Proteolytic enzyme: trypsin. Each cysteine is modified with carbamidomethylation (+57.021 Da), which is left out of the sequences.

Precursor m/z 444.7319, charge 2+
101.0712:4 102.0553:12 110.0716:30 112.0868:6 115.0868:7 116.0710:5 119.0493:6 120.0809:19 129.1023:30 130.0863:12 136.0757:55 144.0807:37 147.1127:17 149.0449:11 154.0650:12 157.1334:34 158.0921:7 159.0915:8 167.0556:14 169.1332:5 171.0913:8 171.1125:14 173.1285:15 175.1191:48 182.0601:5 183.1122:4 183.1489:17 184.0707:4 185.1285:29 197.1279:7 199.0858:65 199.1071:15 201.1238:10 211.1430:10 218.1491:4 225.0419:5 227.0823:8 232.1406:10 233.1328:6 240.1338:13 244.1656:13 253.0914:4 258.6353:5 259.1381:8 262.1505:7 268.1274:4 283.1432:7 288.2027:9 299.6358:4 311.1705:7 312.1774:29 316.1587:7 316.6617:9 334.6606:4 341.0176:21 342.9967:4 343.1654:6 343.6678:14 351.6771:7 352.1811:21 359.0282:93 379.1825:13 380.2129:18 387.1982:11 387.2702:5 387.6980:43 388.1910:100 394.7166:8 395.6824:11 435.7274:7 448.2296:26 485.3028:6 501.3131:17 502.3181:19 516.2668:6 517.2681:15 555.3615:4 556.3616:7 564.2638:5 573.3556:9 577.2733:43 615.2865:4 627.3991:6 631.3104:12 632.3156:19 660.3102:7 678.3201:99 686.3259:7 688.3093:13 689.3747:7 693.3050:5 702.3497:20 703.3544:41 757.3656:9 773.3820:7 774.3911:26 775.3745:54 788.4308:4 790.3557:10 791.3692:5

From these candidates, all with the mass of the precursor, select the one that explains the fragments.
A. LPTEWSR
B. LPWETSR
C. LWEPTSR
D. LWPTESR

Option A.

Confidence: 99%
Labelled peaks: 102.0553 is E immonium; 112.0868 is R-NH3 immonium; 158.0921 is y1-NH3; 159.0915 is W immonium; 175.1191 is y1; 183.1489 is a2; 211.1430 is b2; 262.1505 is y2; 379.1825 is y6-H2O^2; 388.1910 is y6^2; 435.7274 is parent-H2O^2; 448.2296 is y3; 577.2733 is y4; 660.3102 is y5-H2O; 678.3201 is y5; 757.3656 is y6-H2O; 775.3745 is y6